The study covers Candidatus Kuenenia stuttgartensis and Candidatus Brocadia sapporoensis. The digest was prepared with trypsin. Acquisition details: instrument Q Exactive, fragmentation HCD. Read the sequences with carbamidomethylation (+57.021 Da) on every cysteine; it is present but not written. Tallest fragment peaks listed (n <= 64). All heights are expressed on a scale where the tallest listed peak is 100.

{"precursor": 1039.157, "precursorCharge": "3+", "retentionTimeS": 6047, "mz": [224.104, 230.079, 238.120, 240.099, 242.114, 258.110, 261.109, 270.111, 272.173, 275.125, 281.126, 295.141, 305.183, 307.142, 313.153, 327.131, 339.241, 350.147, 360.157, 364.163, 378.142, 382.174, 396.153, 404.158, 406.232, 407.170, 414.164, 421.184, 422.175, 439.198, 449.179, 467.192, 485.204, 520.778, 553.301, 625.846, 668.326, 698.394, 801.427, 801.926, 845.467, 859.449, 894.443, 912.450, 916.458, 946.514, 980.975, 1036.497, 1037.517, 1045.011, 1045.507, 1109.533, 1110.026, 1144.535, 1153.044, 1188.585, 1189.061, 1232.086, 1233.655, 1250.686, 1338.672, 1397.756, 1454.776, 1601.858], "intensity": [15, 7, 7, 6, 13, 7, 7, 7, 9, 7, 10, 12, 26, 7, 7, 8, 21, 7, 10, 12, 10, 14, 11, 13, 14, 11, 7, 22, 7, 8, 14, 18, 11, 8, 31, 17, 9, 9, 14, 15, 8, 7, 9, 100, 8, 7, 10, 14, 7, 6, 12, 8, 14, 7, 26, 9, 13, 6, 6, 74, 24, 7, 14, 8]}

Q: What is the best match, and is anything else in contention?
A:
* EGRGDGPSAAEQEDDFGFPIKPFDFTTGK (very strong, 99%)

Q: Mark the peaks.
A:
y3: 305.183
y4: 406.232
y5: 553.301
y6: 668.326
y8: 912.450
y9²⁺: 520.778
y11: 1250.686
y11²⁺: 625.846
y12: 1397.756
y13: 1454.776
y14: 1601.858
y14²⁺: 801.427
y16²⁺: 916.458
y17²⁺: 980.975
y18²⁺: 1045.011
y19²⁺: 1109.533
y8-H2O: 894.443
y11-NH3: 1233.655
y18-NH3²⁺: 1036.497
int GPS-H2O: 224.104
int GDG: 230.079
int EQ-H2O: 240.099
int GPS: 242.114
int EQ: 258.110
int DGP: 270.111
int GPSA: 313.153
int GDGP: 327.131
int PIK: 339.241
int PFD: 360.157
int DFGF: 467.192
int PIKPFD: 698.394
y14²⁺ 13C: 801.926
y18²⁺ 13C: 1045.507
y19²⁺ 13C: 1110.026

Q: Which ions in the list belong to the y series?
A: y3, y4, y5, y6, y8, y9, y11, y12, y13, y14, y16, y17, y18 and y19.

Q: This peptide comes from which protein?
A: Cytochrome c domain-containing protein (BIY37_05455, A0A1V6M0T7, Candidatus Brocadia), residues 179 to 207.

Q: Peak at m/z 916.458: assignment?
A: Peak m/z 916.458 -> y16²⁺: the last 16 residues (DDFGFPIKPFDFTTGK), charge 2+.

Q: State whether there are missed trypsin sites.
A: Total missed: 1 (after R3).